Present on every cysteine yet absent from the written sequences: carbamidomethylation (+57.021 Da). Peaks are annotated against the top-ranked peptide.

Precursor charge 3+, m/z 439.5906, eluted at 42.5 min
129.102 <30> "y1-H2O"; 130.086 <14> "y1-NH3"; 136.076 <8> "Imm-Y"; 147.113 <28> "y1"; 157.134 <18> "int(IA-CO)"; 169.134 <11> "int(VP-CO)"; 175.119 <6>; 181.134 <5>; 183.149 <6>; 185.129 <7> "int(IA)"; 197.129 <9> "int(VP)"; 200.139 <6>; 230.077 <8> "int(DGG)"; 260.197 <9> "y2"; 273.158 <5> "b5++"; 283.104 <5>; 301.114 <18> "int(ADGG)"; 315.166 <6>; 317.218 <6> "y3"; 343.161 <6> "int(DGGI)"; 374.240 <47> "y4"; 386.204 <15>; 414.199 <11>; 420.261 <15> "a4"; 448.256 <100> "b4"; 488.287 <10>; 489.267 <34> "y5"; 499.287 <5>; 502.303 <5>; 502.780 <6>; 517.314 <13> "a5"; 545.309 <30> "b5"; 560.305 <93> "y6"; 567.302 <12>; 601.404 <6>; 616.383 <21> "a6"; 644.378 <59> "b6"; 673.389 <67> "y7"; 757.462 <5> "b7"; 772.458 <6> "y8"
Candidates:
1. KYGVPVIADGGIK (prob. 99%)
Modified residues: none
Theoretical neutral mass: 1315.7500 Da
Bonds covered: 9 of 12
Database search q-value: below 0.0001
Source protein: Inosine-5'-monophosphate dehydrogenase (guaB, A0AA86DYY9)
Species: Sulfurospirillum multivorans
Precursor neutral mass: 1315.750 Da
Order not shown by the fragments: K1-V4

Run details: The study's record names Sulfurospirillum multivorans and Sulfurospirillum cavolei NBRC 109482. Recorded for this sample: material: cells; extract: crude extract, short SDS gel cleanup. Digestion enzyme: trypsin. Fragment spectra were generated by HCD and measured on Orbitrap Fusion.